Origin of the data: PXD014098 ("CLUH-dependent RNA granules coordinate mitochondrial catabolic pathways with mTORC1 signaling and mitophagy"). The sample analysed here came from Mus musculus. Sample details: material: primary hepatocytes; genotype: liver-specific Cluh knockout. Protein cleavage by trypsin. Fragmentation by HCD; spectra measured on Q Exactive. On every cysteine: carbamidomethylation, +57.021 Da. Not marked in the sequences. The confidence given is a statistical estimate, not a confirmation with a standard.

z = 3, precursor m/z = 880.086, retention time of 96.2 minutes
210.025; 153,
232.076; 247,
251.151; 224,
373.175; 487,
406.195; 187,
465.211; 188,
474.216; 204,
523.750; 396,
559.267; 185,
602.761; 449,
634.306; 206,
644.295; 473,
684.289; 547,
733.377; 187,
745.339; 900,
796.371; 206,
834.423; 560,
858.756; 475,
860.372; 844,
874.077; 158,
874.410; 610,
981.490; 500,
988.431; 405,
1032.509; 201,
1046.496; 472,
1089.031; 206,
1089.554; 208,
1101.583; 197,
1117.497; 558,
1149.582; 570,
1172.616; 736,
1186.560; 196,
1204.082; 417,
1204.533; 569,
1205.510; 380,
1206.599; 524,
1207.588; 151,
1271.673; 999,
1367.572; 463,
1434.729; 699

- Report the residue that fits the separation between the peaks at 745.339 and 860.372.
  Delta = 115.033; match: aspartate (D) (residue mass 115.027).

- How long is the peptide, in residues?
  Residues: 23.

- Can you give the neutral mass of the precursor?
  In daltons, 2637.236, from (m/z − 1.00728) × 3.

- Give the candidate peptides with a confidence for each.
  ACTELGIRTVAVYSEQDTGQM(ox)HR
Estimated probability: 99%

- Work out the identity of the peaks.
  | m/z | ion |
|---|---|
| 1271.67 | b12 |
| 745.34 | y6 |
| 860.37 | y7 |
| 1172.62 | b11 |
| 1434.73 | b13 |
| 874.41 | parent-17^3 |
| 684.29 | y11^2 |
| 373.18 | y6^2 |
| 858.76 | parent-64^3 |
| 644.30 | y5 |
| 1367.57 | y11 |
| 602.76 | y10^2 |
| 1204.08 | y21^2 |
| 988.43 | y8 |
| 232.08 | b2 |
| 1089.03 | y19^2 |
| 796.37 | y7-64 |
| 1032.51 | y18^2 |
| 1101.58 | b10 |
| 874.08 | parent-18^3 |
Probably co-isolated: LHDEDHTVVASNNGPAFTVEVDGSK [z=3] - b2 251.15, y4 406.20, y6 634.31, y7 733.38, y8 834.42, y9 981.49, b9 1046.50, y11 1149.58, y12 1206.60